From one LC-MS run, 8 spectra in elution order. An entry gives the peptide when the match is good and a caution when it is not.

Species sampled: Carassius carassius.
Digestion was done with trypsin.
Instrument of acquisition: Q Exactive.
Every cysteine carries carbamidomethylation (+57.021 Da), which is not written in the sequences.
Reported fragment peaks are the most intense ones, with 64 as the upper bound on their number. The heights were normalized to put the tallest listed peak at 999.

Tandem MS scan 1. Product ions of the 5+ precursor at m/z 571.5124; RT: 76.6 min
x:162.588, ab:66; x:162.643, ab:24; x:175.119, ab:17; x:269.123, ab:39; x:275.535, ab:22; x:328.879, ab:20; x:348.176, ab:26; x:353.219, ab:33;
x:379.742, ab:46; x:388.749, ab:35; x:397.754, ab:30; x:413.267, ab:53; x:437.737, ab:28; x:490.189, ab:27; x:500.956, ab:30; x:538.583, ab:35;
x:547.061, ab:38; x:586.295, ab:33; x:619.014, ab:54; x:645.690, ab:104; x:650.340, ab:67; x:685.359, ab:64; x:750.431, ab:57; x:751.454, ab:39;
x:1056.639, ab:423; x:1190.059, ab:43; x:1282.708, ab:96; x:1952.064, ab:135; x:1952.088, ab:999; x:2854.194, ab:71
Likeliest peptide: KRSLHS[Phospho]LPGNLATVAGDLRPRPVYR
Confidence: 0.30
Close rivals: KRS[Phospho]LHSLPGNLATVAGDLRPRPVYR - 0.25
Localization is not certain.
Peak annotations, taking the likeliest candidate:
x:162.588, ab:66, assignment:?; x:162.643, ab:24, assignment:?; x:175.119, ab:17, assignment:y1; x:269.123, ab:39, assignment:int PGN; x:275.535, ab:22, assignment:?; x:328.879, ab:20, assignment:?; x:348.176, ab:26, assignment:?; x:353.219, ab:33, assignment:?;
x:379.742, ab:46, assignment:?; x:388.749, ab:35, assignment:?; x:397.754, ab:30, assignment:?; x:413.267, ab:53, assignment:?; x:437.737, ab:28, assignment:?; x:490.189, ab:27, assignment:?; x:500.956, ab:30, assignment:?; x:538.583, ab:35, assignment:?;
x:547.061, ab:38, assignment:?; x:586.295, ab:33, assignment:?; x:619.014, ab:54, assignment:y17+++; x:645.690, ab:104, assignment:?; x:650.340, ab:67, assignment:?; x:685.359, ab:64, assignment:?; x:750.431, ab:57, assignment:y13++; x:751.454, ab:39, assignment:?;
x:1056.639, ab:423, assignment:y8; x:1190.059, ab:43, assignment:?; x:1282.708, ab:96, assignment:y11-NH3; x:1952.064, ab:135, assignment:?; x:1952.088, ab:999, assignment:y18; x:2854.194, ab:71, assignment:?

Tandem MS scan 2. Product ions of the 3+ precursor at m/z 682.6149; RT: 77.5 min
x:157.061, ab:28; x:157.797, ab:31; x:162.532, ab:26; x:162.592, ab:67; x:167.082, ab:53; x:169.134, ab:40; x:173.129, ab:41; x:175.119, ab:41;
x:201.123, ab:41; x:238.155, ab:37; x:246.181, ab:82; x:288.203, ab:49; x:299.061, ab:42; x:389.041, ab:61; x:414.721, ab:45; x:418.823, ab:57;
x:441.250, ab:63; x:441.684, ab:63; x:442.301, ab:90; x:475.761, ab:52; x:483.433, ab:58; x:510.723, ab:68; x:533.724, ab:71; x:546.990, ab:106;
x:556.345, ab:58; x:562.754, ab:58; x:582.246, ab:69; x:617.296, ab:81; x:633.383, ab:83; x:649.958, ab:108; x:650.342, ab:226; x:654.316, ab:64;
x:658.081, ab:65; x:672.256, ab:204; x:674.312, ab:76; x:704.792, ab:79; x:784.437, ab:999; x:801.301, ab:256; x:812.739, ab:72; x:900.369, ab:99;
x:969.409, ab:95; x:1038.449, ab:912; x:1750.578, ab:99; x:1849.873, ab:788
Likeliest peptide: S[Phospho]DSREDEVS[Phospho]PPMNPVVK
Confidence: 0.75
Close rivals: SDS[Phospho]REDEVS[Phospho]PPMNPVVK - 0.20
Localization is not certain.
Peak annotations, taking the likeliest candidate:
x:157.061, ab:28, assignment:?; x:157.797, ab:31, assignment:?; x:162.532, ab:26, assignment:?; x:162.592, ab:67, assignment:?; x:167.082, ab:53, assignment:?; x:169.134, ab:40, assignment:?; x:173.129, ab:41, assignment:y3++; x:175.119, ab:41, assignment:?;
x:201.123, ab:41, assignment:?; x:238.155, ab:37, assignment:?; x:246.181, ab:82, assignment:y2; x:288.203, ab:49, assignment:?; x:299.061, ab:42, assignment:?; x:389.041, ab:61, assignment:?; x:414.721, ab:45, assignment:?; x:418.823, ab:57, assignment:?;
x:441.250, ab:63, assignment:y8++; x:441.684, ab:63, assignment:?; x:442.301, ab:90, assignment:y4; x:475.761, ab:52, assignment:y9-H3PO4++; x:483.433, ab:58, assignment:?; x:510.723, ab:68, assignment:?; x:533.724, ab:71, assignment:?; x:546.990, ab:106, assignment:?;
x:556.345, ab:58, assignment:y5; x:562.754, ab:58, assignment:?; x:582.246, ab:69, assignment:?; x:617.296, ab:81, assignment:?; x:633.383, ab:83, assignment:?; x:649.958, ab:108, assignment:prec-H3PO4+++; x:650.342, ab:226, assignment:?; x:654.316, ab:64, assignment:?;
x:658.081, ab:65, assignment:?; x:672.256, ab:204, assignment:b6-H3PO4; x:674.312, ab:76, assignment:?; x:704.792, ab:79, assignment:?; x:784.437, ab:999, assignment:y7; x:801.301, ab:256, assignment:b7-H3PO4; x:812.739, ab:72, assignment:?; x:900.369, ab:99, assignment:b8-H3PO4;
x:969.409, ab:95, assignment:?; x:1038.449, ab:912, assignment:?; x:1750.578, ab:99, assignment:?; x:1849.873, ab:788, assignment:?

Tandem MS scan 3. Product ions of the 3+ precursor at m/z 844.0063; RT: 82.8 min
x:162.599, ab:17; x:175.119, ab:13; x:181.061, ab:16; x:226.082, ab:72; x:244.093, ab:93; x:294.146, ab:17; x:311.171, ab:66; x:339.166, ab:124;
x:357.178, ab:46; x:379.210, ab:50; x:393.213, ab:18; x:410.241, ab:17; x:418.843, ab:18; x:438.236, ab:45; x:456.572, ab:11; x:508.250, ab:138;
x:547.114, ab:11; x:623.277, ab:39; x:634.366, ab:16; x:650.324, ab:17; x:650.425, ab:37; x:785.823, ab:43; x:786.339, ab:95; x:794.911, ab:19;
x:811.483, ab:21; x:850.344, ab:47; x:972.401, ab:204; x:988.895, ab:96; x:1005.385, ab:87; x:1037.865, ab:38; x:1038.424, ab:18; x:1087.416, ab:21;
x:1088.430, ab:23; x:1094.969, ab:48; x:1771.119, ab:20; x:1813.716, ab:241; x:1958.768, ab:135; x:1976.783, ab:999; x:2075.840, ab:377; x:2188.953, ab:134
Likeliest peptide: ENLVYNEREES[Phospho]DGEYDEFGR
Confidence: 0.99
Order not fixed by the main ion series: E1-N2, V4-S11, G13-E14, F18-G19
Peak annotations:
x:162.599, ab:17, assignment:?; x:175.119, ab:13, assignment:y1; x:181.061, ab:16, assignment:?; x:226.082, ab:72, assignment:b2-H2O; x:244.093, ab:93, assignment:b2; x:294.146, ab:17, assignment:?; x:311.171, ab:66, assignment:?; x:339.166, ab:124, assignment:b3-H2O;
x:357.178, ab:46, assignment:b3; x:379.210, ab:50, assignment:y3; x:393.213, ab:18, assignment:?; x:410.241, ab:17, assignment:?; x:418.843, ab:18, assignment:?; x:438.236, ab:45, assignment:b4-H2O; x:456.572, ab:11, assignment:?; x:508.250, ab:138, assignment:y4;
x:547.114, ab:11, assignment:?; x:623.277, ab:39, assignment:y5; x:634.366, ab:16, assignment:?; x:650.324, ab:17, assignment:?; x:650.425, ab:37, assignment:?; x:785.823, ab:43, assignment:y13-H3PO4++; x:786.339, ab:95, assignment:y6; x:794.911, ab:19, assignment:?;
x:811.483, ab:21, assignment:?; x:850.344, ab:47, assignment:y14-H3PO4++; x:972.401, ab:204, assignment:y8; x:988.895, ab:96, assignment:y16-H3PO4++; x:1005.385, ab:87, assignment:?; x:1037.865, ab:38, assignment:?; x:1038.424, ab:18, assignment:y17-H3PO4++; x:1087.416, ab:21, assignment:y9;
x:1088.430, ab:23, assignment:?; x:1094.969, ab:48, assignment:y18-H3PO4++; x:1771.119, ab:20, assignment:?; x:1813.716, ab:241, assignment:y15-H3PO4; x:1958.768, ab:135, assignment:?; x:1976.783, ab:999, assignment:y16-H3PO4; x:2075.840, ab:377, assignment:y17-H3PO4; x:2188.953, ab:134, assignment:y18-H3PO4

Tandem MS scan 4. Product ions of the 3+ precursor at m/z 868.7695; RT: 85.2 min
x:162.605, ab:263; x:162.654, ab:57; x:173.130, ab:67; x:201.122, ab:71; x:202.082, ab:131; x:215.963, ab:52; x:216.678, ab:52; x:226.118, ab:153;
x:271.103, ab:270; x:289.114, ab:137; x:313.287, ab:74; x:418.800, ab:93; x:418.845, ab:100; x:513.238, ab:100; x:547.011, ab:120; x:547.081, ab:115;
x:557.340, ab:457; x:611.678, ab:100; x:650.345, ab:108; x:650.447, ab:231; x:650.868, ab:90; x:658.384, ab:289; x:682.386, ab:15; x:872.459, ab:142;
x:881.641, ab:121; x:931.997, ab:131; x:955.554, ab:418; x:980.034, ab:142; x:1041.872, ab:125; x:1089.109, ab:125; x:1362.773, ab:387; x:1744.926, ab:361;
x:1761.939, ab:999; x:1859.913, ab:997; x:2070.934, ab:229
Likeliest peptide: SNSLELTPSNTPQLS[Phospho]PVTTPANKK
Confidence: 0.90
Order not fixed by the main ion series: S1-N2, L4-T7, P8-S15, P16-T18, P20-K24
Peak annotations:
x:162.605, ab:263, assignment:?; x:162.654, ab:57, assignment:?; x:173.130, ab:67, assignment:int SL-CO; x:201.122, ab:71, assignment:int SL; x:202.082, ab:131, assignment:b2; x:215.963, ab:52, assignment:?; x:216.678, ab:52, assignment:?; x:226.118, ab:153, assignment:int PQ;
x:271.103, ab:270, assignment:b3-H2O; x:289.114, ab:137, assignment:b3; x:313.287, ab:74, assignment:?; x:418.800, ab:93, assignment:?; x:418.845, ab:100, assignment:?; x:513.238, ab:100, assignment:b5-H2O; x:547.011, ab:120, assignment:?; x:547.081, ab:115, assignment:?;
x:557.340, ab:457, assignment:y5; x:611.678, ab:100, assignment:?; x:650.345, ab:108, assignment:?; x:650.447, ab:231, assignment:?; x:650.868, ab:90, assignment:?; x:658.384, ab:289, assignment:y6; x:682.386, ab:15, assignment:?; x:872.459, ab:142, assignment:?;
x:881.641, ab:121, assignment:?; x:931.997, ab:131, assignment:y18-H3PO4++; x:955.554, ab:418, assignment:y9; x:980.034, ab:142, assignment:?; x:1041.872, ab:125, assignment:?; x:1089.109, ab:125, assignment:?; x:1362.773, ab:387, assignment:y13-H3PO4; x:1744.926, ab:361, assignment:?;
x:1761.939, ab:999, assignment:y17-H3PO4; x:1859.913, ab:997, assignment:y17; x:2070.934, ab:229, assignment:?

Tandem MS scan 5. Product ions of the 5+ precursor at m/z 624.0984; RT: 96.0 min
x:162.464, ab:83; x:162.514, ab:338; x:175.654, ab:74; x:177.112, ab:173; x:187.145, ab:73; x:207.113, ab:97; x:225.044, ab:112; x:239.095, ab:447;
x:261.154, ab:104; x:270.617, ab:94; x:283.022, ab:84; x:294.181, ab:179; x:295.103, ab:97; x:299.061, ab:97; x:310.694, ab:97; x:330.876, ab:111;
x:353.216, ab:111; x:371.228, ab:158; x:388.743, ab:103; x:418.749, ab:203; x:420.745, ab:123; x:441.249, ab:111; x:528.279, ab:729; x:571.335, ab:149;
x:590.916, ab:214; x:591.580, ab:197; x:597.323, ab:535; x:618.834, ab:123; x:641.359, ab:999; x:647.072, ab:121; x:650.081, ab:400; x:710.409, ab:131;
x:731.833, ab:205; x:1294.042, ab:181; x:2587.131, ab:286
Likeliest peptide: KIEPELQDDAEVHSHDCSTNGLISFFK
Confidence: 0.90
Order not fixed by the main ion series: K1-E3, P4-E5, Q7-L22, F26-K27
Peak annotations:
x:162.464, ab:83, assignment:?; x:162.514, ab:338, assignment:?; x:175.654, ab:74, assignment:?; x:177.112, ab:173, assignment:b3-H2O++; x:187.145, ab:73, assignment:?; x:207.113, ab:97, assignment:?; x:225.044, ab:112, assignment:?; x:239.095, ab:447, assignment:?;
x:261.154, ab:104, assignment:?; x:270.617, ab:94, assignment:?; x:283.022, ab:84, assignment:?; x:294.181, ab:179, assignment:y2; x:295.103, ab:97, assignment:?; x:299.061, ab:97, assignment:?; x:310.694, ab:97, assignment:?; x:330.876, ab:111, assignment:?;
x:353.216, ab:111, assignment:b3-H2O; x:371.228, ab:158, assignment:b3; x:388.743, ab:103, assignment:?; x:418.749, ab:203, assignment:?; x:420.745, ab:123, assignment:?; x:441.249, ab:111, assignment:y3; x:528.279, ab:729, assignment:y4; x:571.335, ab:149, assignment:?;
x:590.916, ab:214, assignment:?; x:591.580, ab:197, assignment:?; x:597.323, ab:535, assignment:b5; x:618.834, ab:123, assignment:?; x:641.359, ab:999, assignment:y5; x:647.072, ab:121, assignment:?; x:650.081, ab:400, assignment:?; x:710.409, ab:131, assignment:b6;
x:731.833, ab:205, assignment:?; x:1294.042, ab:181, assignment:?; x:2587.131, ab:286, assignment:?

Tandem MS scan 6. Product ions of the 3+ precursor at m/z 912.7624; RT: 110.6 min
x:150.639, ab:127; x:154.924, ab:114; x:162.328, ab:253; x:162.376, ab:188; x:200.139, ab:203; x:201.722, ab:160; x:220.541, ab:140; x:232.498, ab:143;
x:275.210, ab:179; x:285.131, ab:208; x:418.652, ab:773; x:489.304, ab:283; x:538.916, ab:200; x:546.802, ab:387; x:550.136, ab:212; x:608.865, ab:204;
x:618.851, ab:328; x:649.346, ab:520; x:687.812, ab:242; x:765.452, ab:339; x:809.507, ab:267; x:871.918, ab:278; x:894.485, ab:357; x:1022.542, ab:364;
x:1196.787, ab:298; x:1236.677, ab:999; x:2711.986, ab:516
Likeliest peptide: AKS[Phospho]M[Oxidation]DSSDLSDGPITLQEYLDVKK
Confidence: 0.25
Close rivals: AKSM[Oxidation]DSS[Phospho]DLSDGPITLQEYLDVKK - 0.20; AKSM[Oxidation]DS[Phospho]SDLSDGPITLQEYLDVKK - 0.20; AKSM[Oxidation]DSSDLS[Phospho]DGPITLQEYLDVKK - 0.20
Localization is not certain.
Peak annotations, taking the likeliest candidate:
x:150.639, ab:127, assignment:?; x:154.924, ab:114, assignment:?; x:162.328, ab:253, assignment:?; x:162.376, ab:188, assignment:?; x:200.139, ab:203, assignment:b2; x:201.722, ab:160, assignment:?; x:220.541, ab:140, assignment:?; x:232.498, ab:143, assignment:?;
x:275.210, ab:179, assignment:y2; x:285.131, ab:208, assignment:?; x:418.652, ab:773, assignment:?; x:489.304, ab:283, assignment:y4; x:538.916, ab:200, assignment:?; x:546.802, ab:387, assignment:?; x:550.136, ab:212, assignment:?; x:608.865, ab:204, assignment:?;
x:618.851, ab:328, assignment:y10++; x:649.346, ab:520, assignment:?; x:687.812, ab:242, assignment:?; x:765.452, ab:339, assignment:y6; x:809.507, ab:267, assignment:?; x:871.918, ab:278, assignment:?; x:894.485, ab:357, assignment:y7; x:1022.542, ab:364, assignment:y8;
x:1196.787, ab:298, assignment:?; x:1236.677, ab:999, assignment:y10; x:2711.986, ab:516, assignment:?

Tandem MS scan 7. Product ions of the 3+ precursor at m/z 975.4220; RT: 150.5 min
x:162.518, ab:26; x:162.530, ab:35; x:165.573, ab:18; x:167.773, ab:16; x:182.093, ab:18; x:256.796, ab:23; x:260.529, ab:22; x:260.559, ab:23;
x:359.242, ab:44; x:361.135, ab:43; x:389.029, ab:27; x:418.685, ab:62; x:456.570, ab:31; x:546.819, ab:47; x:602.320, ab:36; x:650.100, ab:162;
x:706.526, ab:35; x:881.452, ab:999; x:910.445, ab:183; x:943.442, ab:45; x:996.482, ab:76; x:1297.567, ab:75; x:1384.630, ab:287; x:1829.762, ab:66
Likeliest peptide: SASDIKS[Phospho]LGS[Phospho]PSHLSWDDPFYDIAR
Confidence: 0.35
Close rivals: SASDIKSLGS[Phospho]PS[Phospho]HLSWDDPFYDIAR - 0.30; SASDIKS[Phospho]LGSPS[Phospho]HLSWDDPFYDIAR - 0.15
Localization is not certain.
Peak annotations, taking the likeliest candidate:
x:162.518, ab:26, assignment:?; x:162.530, ab:35, assignment:?; x:165.573, ab:18, assignment:?; x:167.773, ab:16, assignment:?; x:182.093, ab:18, assignment:?; x:256.796, ab:23, assignment:?; x:260.529, ab:22, assignment:?; x:260.559, ab:23, assignment:?;
x:359.242, ab:44, assignment:y3; x:361.135, ab:43, assignment:b4; x:389.029, ab:27, assignment:?; x:418.685, ab:62, assignment:?; x:456.570, ab:31, assignment:?; x:546.819, ab:47, assignment:?; x:602.320, ab:36, assignment:b6; x:650.100, ab:162, assignment:?;
x:706.526, ab:35, assignment:?; x:881.452, ab:999, assignment:y7; x:910.445, ab:183, assignment:?; x:943.442, ab:45, assignment:?; x:996.482, ab:76, assignment:y8; x:1297.567, ab:75, assignment:y10; x:1384.630, ab:287, assignment:y11; x:1829.762, ab:66, assignment:?

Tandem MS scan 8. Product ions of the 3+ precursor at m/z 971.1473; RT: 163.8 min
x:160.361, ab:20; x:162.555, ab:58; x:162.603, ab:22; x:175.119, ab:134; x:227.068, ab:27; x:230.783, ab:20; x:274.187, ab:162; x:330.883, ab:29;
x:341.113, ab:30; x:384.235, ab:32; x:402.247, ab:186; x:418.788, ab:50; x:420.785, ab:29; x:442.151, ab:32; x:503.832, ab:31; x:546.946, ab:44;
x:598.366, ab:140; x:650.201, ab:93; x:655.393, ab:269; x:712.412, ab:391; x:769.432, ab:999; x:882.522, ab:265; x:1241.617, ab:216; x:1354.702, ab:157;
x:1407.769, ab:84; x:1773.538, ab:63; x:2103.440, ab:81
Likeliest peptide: DSSQDEIGASAILAAQLDDELGGGPVQVR
Confidence: 0.90
Order not fixed by the main ion series: D1-Q16, D18-E20, P25-V26
Peak annotations:
x:160.361, ab:20, assignment:?; x:162.555, ab:58, assignment:?; x:162.603, ab:22, assignment:?; x:175.119, ab:134, assignment:y1; x:227.068, ab:27, assignment:?; x:230.783, ab:20, assignment:?; x:274.187, ab:162, assignment:y2; x:330.883, ab:29, assignment:?;
x:341.113, ab:30, assignment:?; x:384.235, ab:32, assignment:y3-H2O; x:402.247, ab:186, assignment:y3; x:418.788, ab:50, assignment:?; x:420.785, ab:29, assignment:?; x:442.151, ab:32, assignment:?; x:503.832, ab:31, assignment:?; x:546.946, ab:44, assignment:?;
x:598.366, ab:140, assignment:y5; x:650.201, ab:93, assignment:?; x:655.393, ab:269, assignment:y6; x:712.412, ab:391, assignment:y7; x:769.432, ab:999, assignment:y8; x:882.522, ab:265, assignment:y9; x:1241.617, ab:216, assignment:y12; x:1354.702, ab:157, assignment:y13;
x:1407.769, ab:84, assignment:?; x:1773.538, ab:63, assignment:?; x:2103.440, ab:81, assignment:?